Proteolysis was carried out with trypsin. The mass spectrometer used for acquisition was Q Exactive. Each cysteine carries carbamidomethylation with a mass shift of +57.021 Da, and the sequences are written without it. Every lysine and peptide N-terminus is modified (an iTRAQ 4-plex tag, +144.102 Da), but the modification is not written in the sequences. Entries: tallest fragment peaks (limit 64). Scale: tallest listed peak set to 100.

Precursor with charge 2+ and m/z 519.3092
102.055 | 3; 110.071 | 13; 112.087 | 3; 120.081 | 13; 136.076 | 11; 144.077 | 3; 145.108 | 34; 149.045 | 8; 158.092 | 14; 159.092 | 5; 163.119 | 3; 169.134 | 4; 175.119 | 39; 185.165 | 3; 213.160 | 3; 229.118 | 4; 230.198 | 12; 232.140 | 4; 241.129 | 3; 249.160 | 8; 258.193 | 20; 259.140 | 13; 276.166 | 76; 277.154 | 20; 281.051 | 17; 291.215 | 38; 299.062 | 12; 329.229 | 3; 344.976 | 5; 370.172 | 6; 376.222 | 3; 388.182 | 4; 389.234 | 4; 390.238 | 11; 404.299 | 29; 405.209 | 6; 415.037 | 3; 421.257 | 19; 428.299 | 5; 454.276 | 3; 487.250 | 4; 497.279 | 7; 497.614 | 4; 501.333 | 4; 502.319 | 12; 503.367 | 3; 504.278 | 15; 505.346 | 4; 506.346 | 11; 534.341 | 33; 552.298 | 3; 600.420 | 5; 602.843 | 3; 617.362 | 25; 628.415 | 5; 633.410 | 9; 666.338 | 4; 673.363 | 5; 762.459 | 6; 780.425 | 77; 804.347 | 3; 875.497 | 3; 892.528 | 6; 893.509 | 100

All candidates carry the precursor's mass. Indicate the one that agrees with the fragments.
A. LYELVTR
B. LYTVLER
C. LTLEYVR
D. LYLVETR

Selected: D, LYLVETR. Series b and y, matched ions: 7 for A, 5 for B, 3 for C and 11 for D.

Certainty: almost certain, 99%
What each peak is:
| m/z | ion |
|---|---|
| 102.055 | imm(E) |
| 112.087 | imm(R-NH3) |
| 136.076 | imm(Y) |
| 145.108 | whole tag |
| 158.092 | y1-NH3+ |
| 175.119 | y1+ |
| 185.165 | int. LV-CO |
| 213.160 | int. LV |
| 229.118 | int. VE |
| 230.198 | a1+ |
| 249.160 | int. YL-CO |
| 258.193 | b1+ |
| 259.140 | y2-NH3+ |
| 276.166 | y2+ |
| 277.154 | int. YL |
| 376.222 | int. YLV |
| 388.182 | y3-NH3+ |
| 405.209 | y3+ |
| 421.257 | b2+ |
| 487.250 | y4-NH3+ |
| 504.278 | y4+ |
| 506.346 | a3+ |
| 534.341 | b3+ |
| 617.362 | y5+ |
| 633.410 | b4+ |
| 762.459 | b5+ |
| 780.425 | y6+ |